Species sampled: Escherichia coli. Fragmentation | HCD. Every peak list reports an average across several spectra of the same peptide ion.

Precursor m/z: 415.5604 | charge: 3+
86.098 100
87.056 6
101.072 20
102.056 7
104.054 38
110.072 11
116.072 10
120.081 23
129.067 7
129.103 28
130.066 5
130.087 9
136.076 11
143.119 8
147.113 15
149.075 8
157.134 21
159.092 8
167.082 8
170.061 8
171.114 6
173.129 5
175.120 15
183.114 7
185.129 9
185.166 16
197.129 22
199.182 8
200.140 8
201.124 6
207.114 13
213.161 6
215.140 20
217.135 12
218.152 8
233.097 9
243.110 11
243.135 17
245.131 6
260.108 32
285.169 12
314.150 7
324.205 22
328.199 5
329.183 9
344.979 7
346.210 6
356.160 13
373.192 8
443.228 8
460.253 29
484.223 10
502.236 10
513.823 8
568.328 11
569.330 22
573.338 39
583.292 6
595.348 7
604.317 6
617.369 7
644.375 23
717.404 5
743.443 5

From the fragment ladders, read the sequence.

The uncharged mass of the precursor at m/z 415.5604 (3+) is 1243.659 Da.

Series: y; read from: C-terminus; start: water plus a proton (19.018):
y1 147.113: +128.095 = K
y2 218.152: +71.039 = A
y3 346.210: +128.058 = Q
y4 460.253: +114.043 = N
y5 573.338: +113.085 = L/I
y6 644.375: +71.037 = A
y7 743.443: +99.068 = V
Last y ion to whole peptide (MH+): 501.22 = an unresolved gap

b series, N-terminal residue first, counted from a proton (1.007):
b2 243.135: +242.128 = maybe E + L/I, or K + N; order not shown
b4 502.236: +259.101 = maybe C + R, or M + Q; order not shown

That gives [gap 242.128][gap 259.101]VALNQAK; these steps do not settle the rest. L = Leu or Ile.

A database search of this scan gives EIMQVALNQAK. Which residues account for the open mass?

EI weighs 242.127, for the gap of 242.128.
MQ weighs 259.099, for the gap of 259.101.
The whole peptide comes to 1243.659 Da, against 1243.659 measured.

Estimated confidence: 0.99
Annotated peaks:
mz,ion
86.098,immonium L/I
87.056,immonium N
101.072,immonium Q
102.056,a1+
104.054,immonium M
129.103,y1-H2O+
130.087,y1-NH3+
143.119,int. VA-CO
147.113,y1+
157.134,int. AL-CO
171.114,int. VA
185.129,int. AL
200.140,y2-H2O+
201.124,y2-NH3+
215.140,a2+
217.135,int. IM-CO
218.152,y2+
243.110,int. NQ
243.135,b2+
245.131,int. IM
260.108,int. MQ
314.150,int. NQA
328.199,y3-H2O+
329.183,y3-NH3+
346.210,y3+
373.192,int. IMQ
443.228,y4-NH3+
460.253,y4+
484.223,b4-H2O+
502.236,b4+
573.338,y5+
583.292,b5-H2O+
644.375,y6+
743.443,y7+